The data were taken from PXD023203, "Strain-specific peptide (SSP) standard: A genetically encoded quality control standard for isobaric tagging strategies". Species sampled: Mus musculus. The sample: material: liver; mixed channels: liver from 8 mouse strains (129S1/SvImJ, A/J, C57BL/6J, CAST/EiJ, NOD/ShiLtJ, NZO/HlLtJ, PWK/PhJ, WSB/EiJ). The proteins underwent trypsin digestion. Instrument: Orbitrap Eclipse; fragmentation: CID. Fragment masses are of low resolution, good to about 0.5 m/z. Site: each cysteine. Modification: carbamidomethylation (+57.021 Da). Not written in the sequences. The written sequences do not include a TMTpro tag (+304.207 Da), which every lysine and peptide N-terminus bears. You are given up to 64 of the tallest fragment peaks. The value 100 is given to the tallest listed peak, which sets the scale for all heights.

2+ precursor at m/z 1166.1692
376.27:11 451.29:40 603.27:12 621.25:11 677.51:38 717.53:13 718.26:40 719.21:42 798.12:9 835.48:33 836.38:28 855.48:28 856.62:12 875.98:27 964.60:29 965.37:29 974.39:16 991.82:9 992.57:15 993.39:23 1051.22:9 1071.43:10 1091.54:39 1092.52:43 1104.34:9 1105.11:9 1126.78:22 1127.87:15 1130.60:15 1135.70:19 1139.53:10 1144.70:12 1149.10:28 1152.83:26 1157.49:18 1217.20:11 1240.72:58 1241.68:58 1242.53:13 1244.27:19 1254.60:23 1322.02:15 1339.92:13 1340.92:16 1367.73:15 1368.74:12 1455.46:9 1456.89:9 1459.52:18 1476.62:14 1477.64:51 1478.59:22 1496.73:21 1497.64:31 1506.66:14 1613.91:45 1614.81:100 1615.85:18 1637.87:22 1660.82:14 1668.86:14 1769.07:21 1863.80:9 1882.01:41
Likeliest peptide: ALNDHHVYLEGTLLK, 99%
Formula: C94[13C]14H173N23[15N]4O29; Bonds covered: 11 of 14; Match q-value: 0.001; Taxon: Mus musculus; Order taken from the database: L2-N3, G11-T12
Fragment ions: b(1) at 376.27; y(1) at 451.29; b(3) at 603.27; y(3) at 677.51; b(4) at 718.26; y(5) at 835.48; b(5) at 855.48; b(5) M+1 at 856.62; y(6) at 964.60; b(6)-H2O at 974.39; b(6) at 992.57; b(7) at 1091.54; y(8) at 1240.72; b(8) at 1254.60; y(9) at 1339.92; b(9) at 1367.73; b(9) M+1 at 1368.74; b(10) at 1496.73; y(11) at 1613.91; b(12)-NH3 at 1637.87